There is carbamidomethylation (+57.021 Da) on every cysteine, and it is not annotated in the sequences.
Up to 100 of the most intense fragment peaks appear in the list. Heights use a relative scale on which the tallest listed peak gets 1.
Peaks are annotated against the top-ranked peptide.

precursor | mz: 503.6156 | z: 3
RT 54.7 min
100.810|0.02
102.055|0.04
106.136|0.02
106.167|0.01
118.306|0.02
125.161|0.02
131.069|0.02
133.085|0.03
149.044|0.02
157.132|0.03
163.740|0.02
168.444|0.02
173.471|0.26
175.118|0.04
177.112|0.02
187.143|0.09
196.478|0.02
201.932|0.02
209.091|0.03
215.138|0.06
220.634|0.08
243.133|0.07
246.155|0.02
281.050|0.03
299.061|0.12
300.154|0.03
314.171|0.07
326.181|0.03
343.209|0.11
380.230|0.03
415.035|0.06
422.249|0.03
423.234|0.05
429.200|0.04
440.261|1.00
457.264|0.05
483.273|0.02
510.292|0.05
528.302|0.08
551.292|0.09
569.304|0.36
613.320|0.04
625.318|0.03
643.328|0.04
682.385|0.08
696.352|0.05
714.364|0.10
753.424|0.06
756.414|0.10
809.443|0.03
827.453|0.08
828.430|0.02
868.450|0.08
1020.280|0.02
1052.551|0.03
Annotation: y4 at 440.261; y5 at 569.304; y3 at 343.209; b7 at 756.414; y5-H2O at 551.292; a2 at 187.143; y4++ at 220.634; b5 at 528.302; b8 at 827.453; y6 at 682.385; y8 at 868.450; int LE at 243.133; int LEA at 314.171; b2 at 215.138; y7 at 753.424; y4-NH3 at 423.234; b5-H2O at 510.292; b4 at 457.264; int EAID at 429.200; y1 at 175.118; immonium E at 102.055; y4-H2O at 422.249; b8-H2O at 809.443; int AID at 300.154; y3-NH3 at 326.181; y2 at 246.155
Sequences that fit: {"TLLEAIDAIEPPAR": 0.99}
PTMs: none | Molecular formula: C67H113N17O22 | Theoretical neutral mass: 1507.8246 Da | Mass error: +0.2 ppm | Share of listed intensity explained: 71% | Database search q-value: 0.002 | Observed mass: 1507.825 Da

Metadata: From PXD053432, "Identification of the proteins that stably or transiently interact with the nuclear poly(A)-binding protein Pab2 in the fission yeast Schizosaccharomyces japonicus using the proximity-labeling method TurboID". The material is from Schizosaccharomyces japonicus. Sample details: material: vegetative cells; genotype: Pab2-TurboID fusion; treatment: bait: Pab2-TurboID proximity labeling; extract: streptavidin enrichment of biotinylated proteins. Peptides were produced with trypsin as the protease. Peptides were fragmented with HCD and the spectra were recorded on Orbitrap Fusion.